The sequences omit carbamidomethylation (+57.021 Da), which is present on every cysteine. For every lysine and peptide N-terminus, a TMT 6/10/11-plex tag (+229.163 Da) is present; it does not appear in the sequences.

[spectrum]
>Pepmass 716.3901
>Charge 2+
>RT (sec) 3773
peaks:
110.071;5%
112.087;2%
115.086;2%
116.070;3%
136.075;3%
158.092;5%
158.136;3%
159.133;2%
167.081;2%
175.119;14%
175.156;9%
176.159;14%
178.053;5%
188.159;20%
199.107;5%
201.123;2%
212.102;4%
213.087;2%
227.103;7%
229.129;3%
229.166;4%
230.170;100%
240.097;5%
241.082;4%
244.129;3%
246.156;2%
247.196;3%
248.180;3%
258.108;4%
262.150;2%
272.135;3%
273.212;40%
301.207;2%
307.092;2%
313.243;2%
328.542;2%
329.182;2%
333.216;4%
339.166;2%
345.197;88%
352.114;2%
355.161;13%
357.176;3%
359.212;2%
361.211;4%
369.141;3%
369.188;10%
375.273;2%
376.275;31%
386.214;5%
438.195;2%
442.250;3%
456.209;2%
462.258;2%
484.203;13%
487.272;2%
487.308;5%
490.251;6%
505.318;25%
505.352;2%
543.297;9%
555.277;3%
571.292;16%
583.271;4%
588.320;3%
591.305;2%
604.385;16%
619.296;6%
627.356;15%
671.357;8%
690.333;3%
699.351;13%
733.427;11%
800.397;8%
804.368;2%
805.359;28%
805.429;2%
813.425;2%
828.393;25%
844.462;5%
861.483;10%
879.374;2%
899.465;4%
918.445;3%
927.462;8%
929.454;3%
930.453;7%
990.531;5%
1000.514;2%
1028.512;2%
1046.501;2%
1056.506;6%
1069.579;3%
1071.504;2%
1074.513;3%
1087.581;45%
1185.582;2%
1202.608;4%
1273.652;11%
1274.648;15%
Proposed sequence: DPEQEVEK
Confidence: confident, 99%
Other candidates: nothing close
Modifications: only the fixed ones | Elemental formula: C56[13C]8H104N12[15N]2O22 | Calculated monoisotopic mass: 1430.7659 Da | Precursor mass error: -0.2 ppm | Cleavages seen: 7 of 7 | Residues whose order the peaks leave open: none
Peaks accounted for: 230.170: cleaved tag, 339.166: int QEV-H2O, 345.197: b1, 355.161: int PEQ, 357.176: int QEV, 376.275: y1, 442.250: b2, 484.203: int PEQE, 487.308: y2-H2O, 505.318: y2, 543.297: a3, 571.292: b3, 583.271: int PEQEV, 604.385: y3, 671.357: a4, 699.351: b4, 733.427: y4, 800.397: a5, 828.393: b5, 844.462: y5-NH3, 861.483: y5, 899.465: a6, 927.462: b6, 990.531: y6, 1028.512: a7, 1056.506: b7, 1069.579: y7-H2O, 1087.581: y7

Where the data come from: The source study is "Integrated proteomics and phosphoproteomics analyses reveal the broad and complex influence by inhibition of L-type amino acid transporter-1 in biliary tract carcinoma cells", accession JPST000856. In terms of species, the sample is from Homo sapiens. Four biliary tract cancer cell lines were treated with the LAT1-specific inhibitor JPH203 to examine changes in protein expression and phosphorylation signalling. Treated and control samples of each cell line were labelled with tandem mass tags and analysed as whole proteome and as IMAC-enriched phosphoproteome, each labelled set split into several fractions. Sample conditions: strain: KKU-213; material: biliary tract cancer cells; extract: whole proteome. Protease: trypsin. What were the spectra measured on? Q Exactive.